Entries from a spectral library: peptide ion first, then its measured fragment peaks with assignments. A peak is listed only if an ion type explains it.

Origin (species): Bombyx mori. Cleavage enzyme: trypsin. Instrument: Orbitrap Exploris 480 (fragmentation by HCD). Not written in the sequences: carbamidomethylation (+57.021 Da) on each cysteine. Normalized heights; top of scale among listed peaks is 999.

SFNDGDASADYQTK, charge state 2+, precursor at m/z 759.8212
202.083 : 55 "int. ND-CO"
207.113 : 999 "a2"
230.078 : 138 "int. ND"
230.152 : 31 "y2-H2O"
235.108 : 208 "b2"
248.161 : 134 "y2"
262.118 : 49 "int. FN"
288.086 : 33 "int. DGD"
292.131 : 37 "int. YQ"
349.150 : 41 "b3"
358.212 : 56 "y3-H2O"
376.222 : 82 "y3"
402.128 : 81 "int. NDGD"
464.179 : 39 "b4"
539.283 : 191 "y4"
654.312 : 111 "y5"
725.353 : 164 "y6"
812.381 : 289 "y7"
883.419 : 227 "y8"
998.444 : 92 "y9"
1055.467 : 229 "y10"
1170.491 : 142 "y11"
1267.509 : 54 "y12-NH3"
1284.538 : 120 "y12"
ID confidence: 99%

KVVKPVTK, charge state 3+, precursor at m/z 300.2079
101.108 : 45 "a1"
129.102 : 999 "y1-H2O"
130.087 : 133 "y1-NH3"
147.113 : 208 "y1"
211.144 : 121 "b2-NH3"
222.645 : 186 "y4++"
228.171 : 64 "b2"
230.151 : 57 "y2-H2O"
248.161 : 227 "y2"
294.533 : 120 "p-NH3+++"
347.230 : 81 "y3"
385.761 : 76 "y7++"
444.283 : 292 "y4"
572.378 : 135 "y5"
671.452 : 62 "y6"
ID confidence: 99%

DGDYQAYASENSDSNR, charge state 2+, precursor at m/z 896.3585
288.083 : 631 "b3"
376.195 : 294 "y3"
650.243 : 193 "b6"
692.296 : 261 "y6"
821.337 : 199 "y7"
908.371 : 751 "y8"
979.410 : 966 "y9"
1142.475 : 999 "y10"
1213.512 : 936 "y11"
1341.572 : 214 "y12"
ID confidence: 99%